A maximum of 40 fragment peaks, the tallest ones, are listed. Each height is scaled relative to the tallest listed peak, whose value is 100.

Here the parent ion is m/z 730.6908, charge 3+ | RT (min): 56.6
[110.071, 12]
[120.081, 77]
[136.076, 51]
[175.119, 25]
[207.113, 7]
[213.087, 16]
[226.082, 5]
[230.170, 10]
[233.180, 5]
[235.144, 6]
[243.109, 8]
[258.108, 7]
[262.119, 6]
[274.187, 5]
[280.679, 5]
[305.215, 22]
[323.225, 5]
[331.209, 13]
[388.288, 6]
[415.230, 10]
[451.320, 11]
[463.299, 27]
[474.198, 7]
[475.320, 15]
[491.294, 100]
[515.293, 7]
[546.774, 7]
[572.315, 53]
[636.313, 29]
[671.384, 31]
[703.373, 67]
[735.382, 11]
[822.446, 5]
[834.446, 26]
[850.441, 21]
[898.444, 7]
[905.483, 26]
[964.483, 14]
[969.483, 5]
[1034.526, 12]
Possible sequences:
- (+304.21)-WPDFNQEAYVGGTM(+15.99)VR	confident
PTMs: a TMTpro tag on the N-terminus and oxidation on M14; Molecular formula: C92[13C]7H145N23[15N]2O29S; Precursor error: -1.4 ppm; Explained intensity: 85%; Cleavages seen: 10 of 15; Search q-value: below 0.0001; From protein: Polypeptide N-acetylgalactosaminyltransferase 2 (GALNT2, Q10471); Residues: 78-93; Order not shown by the fragments: P2-D3, Q6-E7, G11-M14
Assigned peaks:
491.294,b(1)
120.081,imm. F
703.373,b(3)
572.315,y(6)-CH4SO
136.076,imm. Y
671.384,y(7)-CH4SO
636.313,y(6)
463.299,a(1)
834.446,y(8)-CH4SO
905.483,y(9)-CH4SO
175.119,y(1)
305.215,intact tag
850.441,b(4)
213.087,internal-PD
964.483,b(5)
1034.526,y(10)-CH4SO
735.382,y(7)
243.109,internal-NQ
474.198,internal-PDFN
515.293,y(5)-CH4SO
258.108,internal-QE
898.444,y(8)
262.119,internal-FN
969.483,y(9)
822.446,a(4)
274.187,y(2)

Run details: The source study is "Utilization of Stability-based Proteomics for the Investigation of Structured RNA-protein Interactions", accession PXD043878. Species of origin: Homo sapiens. The sample: strain: LNCaP; material: nuclear lysate. The peptides come from proteins digested with trypsin. The mass spectrometer used was Orbitrap Exploris 480, with HCD as the fragmentation method.